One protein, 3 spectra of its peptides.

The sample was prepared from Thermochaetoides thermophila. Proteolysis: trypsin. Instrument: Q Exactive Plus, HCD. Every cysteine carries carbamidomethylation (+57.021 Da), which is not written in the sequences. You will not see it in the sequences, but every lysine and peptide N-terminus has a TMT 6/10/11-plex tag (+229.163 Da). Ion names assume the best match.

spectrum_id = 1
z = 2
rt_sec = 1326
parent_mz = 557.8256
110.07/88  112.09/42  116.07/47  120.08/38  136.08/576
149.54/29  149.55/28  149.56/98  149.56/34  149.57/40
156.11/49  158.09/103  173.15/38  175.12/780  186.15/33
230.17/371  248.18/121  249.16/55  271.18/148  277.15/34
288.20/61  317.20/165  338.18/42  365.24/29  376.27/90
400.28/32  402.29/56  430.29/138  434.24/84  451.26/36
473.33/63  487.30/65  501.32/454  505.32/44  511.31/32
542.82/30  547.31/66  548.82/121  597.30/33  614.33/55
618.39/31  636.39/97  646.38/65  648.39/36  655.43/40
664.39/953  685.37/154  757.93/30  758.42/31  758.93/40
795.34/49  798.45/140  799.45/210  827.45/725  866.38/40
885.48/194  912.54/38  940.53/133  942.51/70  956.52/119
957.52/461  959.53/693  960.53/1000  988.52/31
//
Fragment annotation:
m/z 175.12: y1
m/z 288.20: y2
m/z 451.26: y3
m/z 614.33: y4
m/z 685.37: y5
m/z 798.45: y6
m/z 317.20: b1
m/z 430.29: b2
m/z 501.32: b3
m/z 664.39: b4
m/z 827.45: b5
m/z 940.53: b6
m/z 158.09: y1-NH3
m/z 271.18: y2-NH3
m/z 434.24: y3-NH3
m/z 597.30: y4-NH3
m/z 646.38: b4-H2O
m/z 402.29: a2
m/z 473.33: a3
m/z 636.39: a4
m/z 799.45: a5
m/z 912.54: a6
m/z 548.82: precursor-H2O++
m/z 249.16: internal-YI-CO
m/z 277.15: internal-YI
m/z 112.09: R-NH3 immonium
m/z 136.08: Y immonium
m/z 230.17: tag ion
Possible identities:
1. SIAYYIR (0.99)

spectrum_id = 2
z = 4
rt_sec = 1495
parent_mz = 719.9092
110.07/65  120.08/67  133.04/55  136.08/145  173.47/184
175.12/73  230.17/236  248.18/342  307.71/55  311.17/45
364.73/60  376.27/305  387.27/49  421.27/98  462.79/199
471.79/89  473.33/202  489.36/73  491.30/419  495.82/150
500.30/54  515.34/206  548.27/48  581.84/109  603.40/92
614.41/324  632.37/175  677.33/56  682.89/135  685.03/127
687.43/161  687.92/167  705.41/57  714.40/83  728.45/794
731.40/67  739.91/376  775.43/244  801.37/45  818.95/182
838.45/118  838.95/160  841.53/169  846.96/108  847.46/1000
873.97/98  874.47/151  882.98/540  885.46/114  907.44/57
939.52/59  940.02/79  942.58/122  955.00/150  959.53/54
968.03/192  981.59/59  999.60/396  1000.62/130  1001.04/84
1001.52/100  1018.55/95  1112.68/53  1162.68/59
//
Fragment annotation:
m/z 376.27: y1
m/z 495.82: y4++
m/z 1162.68: y6
m/z 581.84: y6++
m/z 632.37: y7++
m/z 682.89: y8++
m/z 739.91: y9++
m/z 775.43: y10++
m/z 818.95: y11++
m/z 847.46: y12++
m/z 882.98: y13++
m/z 939.52: y14++
m/z 968.03: y15++
m/z 1018.55: y16++
m/z 515.34: b3
m/z 614.41: b4
m/z 728.45: b5
m/z 841.53: b6
m/z 942.58: b7
m/z 999.60: b8
m/z 1112.68: b9
m/z 731.40: y9-NH3++
m/z 838.45: y12-H2O++
m/z 838.95: y12-NH3++
m/z 873.97: y13-H2O++
m/z 874.47: y13-NH3++
m/z 981.59: b8-H2O
m/z 230.17: tag ion
m/z 940.02: y14++ iso1
Possible identities:
1. ATLVNLTGLAGSANTTGDEQKK (0.99)

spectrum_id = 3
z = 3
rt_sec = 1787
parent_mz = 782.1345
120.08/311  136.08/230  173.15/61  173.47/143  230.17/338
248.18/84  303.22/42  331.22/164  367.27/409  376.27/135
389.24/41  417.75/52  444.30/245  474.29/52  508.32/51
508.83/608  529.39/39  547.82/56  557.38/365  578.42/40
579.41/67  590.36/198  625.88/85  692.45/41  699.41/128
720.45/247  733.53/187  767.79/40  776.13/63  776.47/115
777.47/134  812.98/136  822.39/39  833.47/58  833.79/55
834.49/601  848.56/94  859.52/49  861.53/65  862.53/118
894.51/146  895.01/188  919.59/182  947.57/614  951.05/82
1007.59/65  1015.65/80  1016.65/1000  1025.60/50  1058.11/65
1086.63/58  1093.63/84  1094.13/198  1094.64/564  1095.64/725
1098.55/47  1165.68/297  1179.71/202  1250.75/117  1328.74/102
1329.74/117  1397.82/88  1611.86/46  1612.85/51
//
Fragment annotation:
m/z 376.27: y1
m/z 733.53: y2
m/z 367.27: y2++
m/z 848.56: y3
m/z 919.59: y4
m/z 1016.65: y5
m/z 508.83: y5++
m/z 1179.71: y6
m/z 590.36: y6++
m/z 1250.75: y7
m/z 625.88: y7++
m/z 1397.82: y8
m/z 699.41: y8++
m/z 812.98: y11++
m/z 894.51: y12++
m/z 951.05: y13++
m/z 1007.59: y14++
m/z 331.22: b1
m/z 444.30: b2
m/z 557.38: b3
m/z 720.45: b4
m/z 777.47: b5
m/z 834.49: b6
m/z 947.57: b7
m/z 1094.64: b8
m/z 1165.68: b9
m/z 1328.74: b10
m/z 1611.86: b13
m/z 303.22: a1
m/z 529.39: a3
m/z 692.45: a4
m/z 776.13: precursor-H2O+++
m/z 120.08: F immonium
m/z 136.08: Y immonium
m/z 230.17: tag ion
m/z 776.47: precursor-H2O+++ iso1
m/z 895.01: y12++ iso1
m/z 1095.64: b8 iso1
m/z 1329.74: b10 iso1
m/z 1612.85: b13 iso1
Possible identities:
1. TLLYGGIFAYPADKK (0.99)

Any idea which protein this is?
Fructose-1,6-bisphosphatase (CTHT_0042460, G0SAJ0, Chaetomium thermophilum).

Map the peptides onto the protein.
SIAYYIR (53-59), ATLVNLTGLAGSANTTGDEQKK (61-82), TLLYGGIFAYPADKK (267-281).

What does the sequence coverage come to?
Of the 354 residues in the protein, the peptides cover 44, or 12%.